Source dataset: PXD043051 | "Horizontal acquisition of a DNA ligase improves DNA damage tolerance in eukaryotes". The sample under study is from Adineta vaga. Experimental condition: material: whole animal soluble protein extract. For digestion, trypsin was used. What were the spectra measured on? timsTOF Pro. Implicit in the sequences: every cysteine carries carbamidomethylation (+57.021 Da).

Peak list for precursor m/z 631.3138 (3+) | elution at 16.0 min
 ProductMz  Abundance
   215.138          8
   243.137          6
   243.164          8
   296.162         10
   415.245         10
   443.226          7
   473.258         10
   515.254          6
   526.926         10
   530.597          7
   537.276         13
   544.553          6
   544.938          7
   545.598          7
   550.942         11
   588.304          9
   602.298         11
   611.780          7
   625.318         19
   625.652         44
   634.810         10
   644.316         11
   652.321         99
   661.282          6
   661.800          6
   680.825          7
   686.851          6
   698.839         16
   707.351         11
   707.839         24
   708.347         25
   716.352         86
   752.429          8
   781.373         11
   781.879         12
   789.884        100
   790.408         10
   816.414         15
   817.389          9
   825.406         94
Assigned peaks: 789.884 [y12 2+], 652.321 [y10 2+], 825.406 [y13 2+], 716.352 [y11 2+], 707.839 [y11-NH3 2+], 625.318 [precursor-H2O 3+], 816.414 [y13-H2O 2+], 537.276 [y8 2+], 781.879 [y12-NH3 2+ iso1], 707.351 [y11-H2O 2+], 781.373 [y12-NH3 2+], 296.162 [b3-H2O], 415.245 [y6 2+], 526.926 [y12 3+], 588.304 [y14 3+], 215.138 [a2], 443.226 [b4-H2O], 243.137 [b2]
Best match: ELAFQTEEDRKNQQR 0.90
Formula: C78H126N26O29
Mass error: +0.6 ppm
Cleavages seen: 7 of 14
Measured neutral mass: 1890.920 Da
Order not shown by the fragments: T6-E7, E8-D9, R10-R15